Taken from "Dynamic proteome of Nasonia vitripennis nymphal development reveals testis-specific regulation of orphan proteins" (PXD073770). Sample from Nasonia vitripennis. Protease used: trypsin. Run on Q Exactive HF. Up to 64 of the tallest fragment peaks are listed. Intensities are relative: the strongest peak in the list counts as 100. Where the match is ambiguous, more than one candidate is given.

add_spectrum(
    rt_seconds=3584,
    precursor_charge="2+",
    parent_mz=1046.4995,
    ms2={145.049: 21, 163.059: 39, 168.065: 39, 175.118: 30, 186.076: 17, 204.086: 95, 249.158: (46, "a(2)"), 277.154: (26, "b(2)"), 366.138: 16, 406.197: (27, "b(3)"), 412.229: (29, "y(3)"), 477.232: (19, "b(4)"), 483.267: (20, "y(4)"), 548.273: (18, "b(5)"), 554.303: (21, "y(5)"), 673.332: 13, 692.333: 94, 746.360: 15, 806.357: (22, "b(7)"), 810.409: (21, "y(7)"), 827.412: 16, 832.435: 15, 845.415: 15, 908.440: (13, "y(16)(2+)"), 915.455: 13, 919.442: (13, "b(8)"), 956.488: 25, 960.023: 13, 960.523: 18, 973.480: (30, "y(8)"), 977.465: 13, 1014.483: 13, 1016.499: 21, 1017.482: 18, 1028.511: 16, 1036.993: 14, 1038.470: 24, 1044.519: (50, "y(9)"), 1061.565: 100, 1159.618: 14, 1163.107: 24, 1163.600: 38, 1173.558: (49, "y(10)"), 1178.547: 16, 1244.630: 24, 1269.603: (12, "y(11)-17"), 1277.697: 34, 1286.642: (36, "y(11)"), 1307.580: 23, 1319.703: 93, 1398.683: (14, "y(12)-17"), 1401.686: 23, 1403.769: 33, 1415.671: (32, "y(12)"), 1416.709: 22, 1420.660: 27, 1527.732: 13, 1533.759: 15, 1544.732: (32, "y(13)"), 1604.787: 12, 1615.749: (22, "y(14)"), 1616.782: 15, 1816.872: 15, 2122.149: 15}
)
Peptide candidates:
* YIEAAEELEAYQQAAHQK	99%
Modified residues: none | Formula: C92H138N24O32 | Monoisotopic mass: 2090.9909 Da | Mass error: -3.1 ppm | Matched intensity: 32% | Backbone bonds with an ion: 13 of 17 | Measured neutral mass: 2090.984 Da | Residues whose order the peaks leave open: Y1-I2, H16-K18